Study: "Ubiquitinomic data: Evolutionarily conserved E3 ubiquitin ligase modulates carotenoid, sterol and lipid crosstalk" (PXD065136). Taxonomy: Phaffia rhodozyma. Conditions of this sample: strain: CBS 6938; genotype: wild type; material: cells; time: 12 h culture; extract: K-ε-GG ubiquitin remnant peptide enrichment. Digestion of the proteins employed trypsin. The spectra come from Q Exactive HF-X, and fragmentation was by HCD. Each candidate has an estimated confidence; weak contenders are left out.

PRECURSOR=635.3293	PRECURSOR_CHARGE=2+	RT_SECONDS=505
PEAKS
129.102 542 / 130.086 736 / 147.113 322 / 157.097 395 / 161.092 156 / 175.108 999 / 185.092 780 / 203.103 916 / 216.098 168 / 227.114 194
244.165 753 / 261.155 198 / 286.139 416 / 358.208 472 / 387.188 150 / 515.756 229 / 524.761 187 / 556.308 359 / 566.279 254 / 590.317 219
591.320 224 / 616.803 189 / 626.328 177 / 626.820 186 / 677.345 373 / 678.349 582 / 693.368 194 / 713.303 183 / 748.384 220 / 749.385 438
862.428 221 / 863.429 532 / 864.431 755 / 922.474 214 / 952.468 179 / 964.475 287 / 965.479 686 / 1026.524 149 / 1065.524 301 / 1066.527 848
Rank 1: SRPTPSGPAASNK
Confidence: 90%
Chemical formula: C52H88N18O19
Calculated monoisotopic mass: 1268.6473 Da
Error: -2.6 ppm
Matched intensity: 18%
Bond coverage: 5 of 12
Organism: Phaffia rhodozyma
Measured neutral mass: 1268.644 Da
Order not fixed by the main ion series: S1-R2, P3-S6, G7-A10
Matched peaks:
147.113  y1
261.155  y2
1026.524  y11
626.328  b6
922.474  b10
129.102  y1-H2O
130.086  y1-NH3
227.114  b2-NH3
626.820  prec-NH3^2+
Further peaks fit a co-eluting peptide: TTTTNASGTSTPK, 2+, precursor 633.81. Ions: b2 203.103, y2 244.165, y6 590.317, y7 677.345, y8 748.384, y9 862.428